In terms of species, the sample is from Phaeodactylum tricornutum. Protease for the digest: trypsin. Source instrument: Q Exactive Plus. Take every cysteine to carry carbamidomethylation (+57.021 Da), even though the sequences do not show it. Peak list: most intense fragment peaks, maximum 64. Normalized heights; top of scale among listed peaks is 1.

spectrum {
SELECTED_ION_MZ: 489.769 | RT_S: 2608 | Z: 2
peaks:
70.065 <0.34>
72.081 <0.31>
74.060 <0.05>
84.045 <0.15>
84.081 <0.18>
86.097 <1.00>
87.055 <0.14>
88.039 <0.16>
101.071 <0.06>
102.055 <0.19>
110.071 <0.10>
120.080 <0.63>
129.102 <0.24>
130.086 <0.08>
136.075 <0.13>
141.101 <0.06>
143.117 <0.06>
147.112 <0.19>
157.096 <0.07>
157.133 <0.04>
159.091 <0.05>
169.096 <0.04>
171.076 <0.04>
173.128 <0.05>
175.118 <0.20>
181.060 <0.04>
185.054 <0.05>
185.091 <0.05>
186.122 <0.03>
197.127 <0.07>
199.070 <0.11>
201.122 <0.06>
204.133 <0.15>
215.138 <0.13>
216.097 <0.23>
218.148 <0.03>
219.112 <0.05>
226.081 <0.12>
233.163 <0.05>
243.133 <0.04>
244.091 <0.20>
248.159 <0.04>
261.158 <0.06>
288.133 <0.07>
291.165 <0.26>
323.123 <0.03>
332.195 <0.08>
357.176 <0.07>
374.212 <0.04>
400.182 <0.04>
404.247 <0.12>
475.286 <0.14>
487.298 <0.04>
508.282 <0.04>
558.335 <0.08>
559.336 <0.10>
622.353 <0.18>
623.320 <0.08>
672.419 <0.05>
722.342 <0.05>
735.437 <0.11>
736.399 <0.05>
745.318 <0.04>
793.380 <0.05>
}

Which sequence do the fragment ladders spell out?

In neutral form, the 2+ precursor at m/z 489.769 has a mass of 977.523 Da.

y series, read from the C-terminus, starting from water plus a proton (19.018):
y1 147.112: +128.094 = K
y2 204.133: +57.021 = G
y3 291.165: +87.032 = S
y4 404.247: +113.082 = L/I
y5 475.286: +71.039 = A
y6 622.353: +147.067 = F
y7 735.437: +113.084 = L/I
From: last y ion; to: whole peptide (MH+); difference: 243.09 = a mass that would fit D + Q, or E + N, or G + W

Start at 1.007 (a proton) and follow the b series from the N-terminus:
b2 244.091: +243.084 = a mass that would fit D + Q, or E + N, or G + W
b3 357.176: +113.085 = L/I

Result: <gap 243.084>LFALSGK, incomplete where a mass is shown. L = Leu or Ile.

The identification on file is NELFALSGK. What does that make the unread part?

243.084 Da is NE, whose residues add up to 243.086.
The whole peptide comes to 977.518 Da, against 977.523 measured.

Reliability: 99%
Peak assignments: 84.045 = imm(E-H2O); 84.081 = imm(K-NH3); 86.097 = imm(L/I); 87.055 = a1; 102.055 = imm(E); 120.080 = imm(F); 129.102 = y1-H2O; 130.086 = y1-NH3; 147.112 = y1; 173.128 = LS-CO internal; 186.122 = y2-H2O; 201.122 = LS internal; 204.133 = y2; 215.138 = EL-CO internal; 216.097 = a2; 219.112 = FA internal; 226.081 = b2-H2O; 233.163 = LF-CO internal; 243.133 = EL internal; 244.091 = b2; 261.158 = LF internal; 291.165 = y3; 332.195 = LFA internal; 357.176 = b3; 404.247 = y4; 475.286 = y5; 622.353 = y6; 735.437 = y7